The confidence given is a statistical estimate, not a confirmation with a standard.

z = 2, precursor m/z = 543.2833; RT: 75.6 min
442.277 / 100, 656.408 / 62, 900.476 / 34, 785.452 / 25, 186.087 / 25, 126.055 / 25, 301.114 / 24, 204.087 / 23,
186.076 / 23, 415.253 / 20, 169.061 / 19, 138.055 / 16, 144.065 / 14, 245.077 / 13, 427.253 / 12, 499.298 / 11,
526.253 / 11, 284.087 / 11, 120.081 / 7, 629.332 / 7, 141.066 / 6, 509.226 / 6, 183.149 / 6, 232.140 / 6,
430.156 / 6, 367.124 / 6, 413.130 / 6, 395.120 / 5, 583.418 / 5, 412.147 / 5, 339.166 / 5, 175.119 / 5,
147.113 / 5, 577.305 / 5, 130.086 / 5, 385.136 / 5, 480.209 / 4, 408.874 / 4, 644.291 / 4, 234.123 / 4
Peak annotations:
169.06 b2-NH3
175.12 y1
186.09 b2
232.14 y2
245.08 int(DE)
284.09 b3-NH3
301.11 b3
412.15 b4-H2O
413.13 b4-NH3
430.16 b4
442.28 y4
644.29 b6
656.41 y6
785.45 y7
900.48 y8
Match: ANDELTPLGR
Confidence: 0.99
Other candidates: none close
Mods: none
Elemental formula: C45H76N14O17
Calculated monoisotopic mass: 1084.5513 Da
Precursor mass error: +0.7 ppm
Share of listed intensity explained: 59%
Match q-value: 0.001
Protein's organism: Homo sapiens
Specificity: one end was not made by the enzyme

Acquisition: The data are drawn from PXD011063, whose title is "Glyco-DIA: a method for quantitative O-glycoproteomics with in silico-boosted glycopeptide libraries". Organism(s): Homo sapiens. Recorded for this sample: material: serum; depletion: top 12 abundant proteins depleted; extract: Jacalin lectin enrichment (T/Tn glycopeptides), high-pH fractionated. Digestion: trypsin. Spectra were recorded on Orbitrap Fusion using HCD fragmentation.